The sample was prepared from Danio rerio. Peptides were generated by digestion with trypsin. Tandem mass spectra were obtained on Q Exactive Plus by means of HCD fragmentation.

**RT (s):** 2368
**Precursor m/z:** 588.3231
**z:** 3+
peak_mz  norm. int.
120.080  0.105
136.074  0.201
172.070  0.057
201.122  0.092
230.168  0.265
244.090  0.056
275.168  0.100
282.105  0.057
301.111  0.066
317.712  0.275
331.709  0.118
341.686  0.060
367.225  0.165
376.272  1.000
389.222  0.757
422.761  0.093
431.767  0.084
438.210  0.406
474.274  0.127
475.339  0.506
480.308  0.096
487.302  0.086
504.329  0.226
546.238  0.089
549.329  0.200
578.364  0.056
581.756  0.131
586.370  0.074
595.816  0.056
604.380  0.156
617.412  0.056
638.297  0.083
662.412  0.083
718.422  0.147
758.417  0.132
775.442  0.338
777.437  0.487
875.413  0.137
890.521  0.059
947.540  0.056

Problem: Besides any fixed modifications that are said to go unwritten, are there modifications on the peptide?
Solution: Yes (a TMT 6/10/11-plex tag on the N-terminus, phosphorylation on S3 and a TMT 6/10/11-plex tag on K11).

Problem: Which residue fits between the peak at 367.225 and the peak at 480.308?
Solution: The step is 113.083; leucine or isoleucine (L/I) has residue mass 113.084 and matches it.

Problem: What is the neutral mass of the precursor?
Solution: Mass (neutral) 1761.947 Da, computed as (m/z − 1.00728) × 3.

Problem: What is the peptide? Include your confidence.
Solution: [TMT6plex]-HLS[Phospho]IDIGNEVK[TMT6plex] - confident, 99%

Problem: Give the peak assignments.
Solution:
int(GN) 172.070
cleaved tag 230.168
int(NE) 244.090
b3-H3PO4++ 275.168
int(GNE) 301.111
b4-H3PO4++ 331.709
b1 367.225
y1 376.272
b5-H3PO4++ 389.222
b5++ 438.210
b7-H3PO4++ 474.274
y2 475.339
b2 480.308
b3-H3PO4 549.329
y3-H2O 586.370
b9-H3PO4++ 595.816
y3 604.380
b4-H3PO4 662.412
y4 718.422
y5-NH3 758.417
y5 775.442
b5-H3PO4 777.437
b5 875.413
b6-H3PO4 890.521
b7-H3PO4 947.540

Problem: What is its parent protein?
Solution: BET1 homolog (bet1, Q6IQT6), residues 43 to 53.

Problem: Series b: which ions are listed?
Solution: b1, b2 and b5.